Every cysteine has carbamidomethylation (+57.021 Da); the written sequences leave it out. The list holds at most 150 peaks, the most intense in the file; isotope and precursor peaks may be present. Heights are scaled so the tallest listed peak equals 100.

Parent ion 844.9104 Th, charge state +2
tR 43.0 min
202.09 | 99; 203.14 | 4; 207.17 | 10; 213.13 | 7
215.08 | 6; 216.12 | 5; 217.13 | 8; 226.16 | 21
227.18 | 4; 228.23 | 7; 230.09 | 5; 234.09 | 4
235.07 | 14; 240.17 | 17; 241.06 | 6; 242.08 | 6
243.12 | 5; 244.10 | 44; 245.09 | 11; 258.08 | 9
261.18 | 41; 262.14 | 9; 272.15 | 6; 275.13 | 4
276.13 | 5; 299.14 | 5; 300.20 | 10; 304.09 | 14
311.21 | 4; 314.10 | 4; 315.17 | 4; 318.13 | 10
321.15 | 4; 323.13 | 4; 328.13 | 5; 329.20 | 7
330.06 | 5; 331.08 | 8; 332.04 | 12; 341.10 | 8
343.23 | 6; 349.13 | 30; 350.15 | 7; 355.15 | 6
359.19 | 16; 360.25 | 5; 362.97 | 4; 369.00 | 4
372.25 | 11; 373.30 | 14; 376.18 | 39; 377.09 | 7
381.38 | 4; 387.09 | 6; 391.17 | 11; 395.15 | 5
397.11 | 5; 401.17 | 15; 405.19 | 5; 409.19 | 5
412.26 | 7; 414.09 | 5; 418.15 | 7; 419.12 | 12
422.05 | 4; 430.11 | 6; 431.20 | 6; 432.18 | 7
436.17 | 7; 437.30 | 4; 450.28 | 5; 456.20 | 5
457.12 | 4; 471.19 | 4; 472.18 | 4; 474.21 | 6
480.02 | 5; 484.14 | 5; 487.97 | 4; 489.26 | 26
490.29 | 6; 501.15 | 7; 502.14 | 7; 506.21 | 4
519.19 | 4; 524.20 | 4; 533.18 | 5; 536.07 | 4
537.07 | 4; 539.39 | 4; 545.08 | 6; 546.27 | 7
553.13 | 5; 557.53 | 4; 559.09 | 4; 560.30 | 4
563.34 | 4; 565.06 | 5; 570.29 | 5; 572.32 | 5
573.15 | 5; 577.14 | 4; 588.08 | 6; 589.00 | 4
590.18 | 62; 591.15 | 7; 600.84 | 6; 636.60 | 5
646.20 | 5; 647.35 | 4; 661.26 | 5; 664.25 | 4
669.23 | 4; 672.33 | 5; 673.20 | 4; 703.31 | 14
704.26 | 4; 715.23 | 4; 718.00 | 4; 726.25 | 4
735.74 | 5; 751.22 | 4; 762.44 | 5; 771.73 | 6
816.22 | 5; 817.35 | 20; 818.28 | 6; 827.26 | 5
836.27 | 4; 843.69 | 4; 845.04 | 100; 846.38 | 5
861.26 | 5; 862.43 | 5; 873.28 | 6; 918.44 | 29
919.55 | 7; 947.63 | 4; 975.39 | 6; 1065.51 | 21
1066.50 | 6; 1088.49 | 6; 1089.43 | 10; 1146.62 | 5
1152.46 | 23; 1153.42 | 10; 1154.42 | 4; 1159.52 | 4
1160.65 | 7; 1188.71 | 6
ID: SNFSTSFTNITIDNK - 99%
Chemical formula: C73H113N19O27; Mass error: +0.5 ppm; Share of listed intensity explained: 42%; Species: Bacillus subtilis; Neutral mass: 1687.806 Da; Order taken from the database: S1-N2, N14-K15
Fragment assignments:
  261.18 y2
  376.18 y3
  489.26 y4
  590.18 y5
  703.31 y6
  817.35 y7
  918.44 y8
  1065.51 y9
  1152.46 y10
  202.09 b2
  349.13 b3
  436.17 b4
  244.10 y2-NH3
  359.19 y3-NH3
  471.19 y4-H2O
  331.08 b3-H2O
  332.04 b3-NH3
  418.15 b4-H2O
  419.12 b4-NH3
  519.19 b5-H2O
  321.15 a3
  350.15 b3 isotope
  360.25 y3-NH3 isotope
  377.09 y3 isotope
  490.29 y4 isotope
  591.15 y5 isotope
  704.26 y6 isotope
  818.28 y7 isotope
  919.55 y8 isotope
  1066.50 y9 isotope
  1153.42 y10 isotope

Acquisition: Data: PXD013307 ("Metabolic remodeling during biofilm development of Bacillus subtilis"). The sample was prepared from Bacillus subtilis subsp. subtilis NCIB 3610 = ATCC 6051 = DSM 10. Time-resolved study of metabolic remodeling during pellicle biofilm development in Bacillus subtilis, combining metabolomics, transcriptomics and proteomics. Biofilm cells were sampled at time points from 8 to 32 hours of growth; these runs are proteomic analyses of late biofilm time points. The sample: strain: NCIB 3610; material: pellicle biofilm cells; time: 32 h. The peptides result from digestion with trypsin. Frag. method: HCD. Fragment masses are of low resolution, good to about 0.5 m/z.